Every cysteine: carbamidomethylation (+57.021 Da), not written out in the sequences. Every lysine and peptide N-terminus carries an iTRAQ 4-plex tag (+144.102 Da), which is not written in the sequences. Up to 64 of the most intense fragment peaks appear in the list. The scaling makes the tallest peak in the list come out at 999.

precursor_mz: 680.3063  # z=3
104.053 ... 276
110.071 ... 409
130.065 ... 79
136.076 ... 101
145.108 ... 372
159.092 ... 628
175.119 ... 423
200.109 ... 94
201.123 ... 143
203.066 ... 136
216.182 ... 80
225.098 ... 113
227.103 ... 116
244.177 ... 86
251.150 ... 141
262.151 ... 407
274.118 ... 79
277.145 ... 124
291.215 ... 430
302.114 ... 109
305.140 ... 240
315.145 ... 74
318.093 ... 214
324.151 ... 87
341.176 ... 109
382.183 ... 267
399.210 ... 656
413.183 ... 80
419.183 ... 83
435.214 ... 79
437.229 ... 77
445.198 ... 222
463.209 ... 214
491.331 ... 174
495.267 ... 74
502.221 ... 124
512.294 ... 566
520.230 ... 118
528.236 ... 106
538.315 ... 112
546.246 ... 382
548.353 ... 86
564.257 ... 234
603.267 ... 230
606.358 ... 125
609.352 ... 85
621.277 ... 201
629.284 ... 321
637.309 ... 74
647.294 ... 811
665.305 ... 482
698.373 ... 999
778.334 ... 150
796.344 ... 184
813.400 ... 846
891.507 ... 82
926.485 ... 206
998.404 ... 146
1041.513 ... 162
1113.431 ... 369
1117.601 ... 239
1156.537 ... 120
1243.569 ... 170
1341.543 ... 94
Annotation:
ion	m/z
y1	175.12
y2	262.15
y3	399.21
y3 2+	200.11
y4	512.29
y5	698.37
y6	813.40
y7	926.49
y8	1041.51
y9	1156.54
y10	1243.57
b1	305.14
b3	463.21
b4	564.26
b5	665.31
b6	796.34
b8	998.40
b9	1113.43
b11	1341.54
y3-NH3	382.18
y4-NH3	495.27
y5-NH3 2+	341.18
b3-H2O	445.20
b4-H2O	546.25
b5-H2O	647.29
b6-H2O	778.33
a1	277.15
a3	435.21
a5	637.31
int SD	203.07
int HS	225.10
int LH	251.15
int DW-CO	274.12
int DW	302.11
int SDD	318.09
int WLH	437.23
immonium M	104.05
immonium H	110.07
immonium W	159.09
intact tag	145.11
Interpretation: CGTTTMSDDIDWLHSR (99%)
Modifications: only the fixed ones | Formula: C81[13C]3H131N24[15N]O30S2 | Mass error: -1.7 ppm | Matched intensity: 77% | Bond coverage: 14 of 15 | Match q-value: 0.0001 | Protein: A-kinase anchor protein 4 (Akap4, Q60662) | Organism: Mus musculus | Observed mass: 2037.897 Da | Termini: one end was not made by the enzyme

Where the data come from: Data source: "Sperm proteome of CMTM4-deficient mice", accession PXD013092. Organism(s): Mus musculus. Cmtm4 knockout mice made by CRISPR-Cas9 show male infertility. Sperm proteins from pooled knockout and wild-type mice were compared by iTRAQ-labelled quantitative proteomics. Conditions of this sample: material: sperm; itraq mix: Cmtm4 knockout and wild type. Enzyme: trypsin. MS instrument: Q Exactive.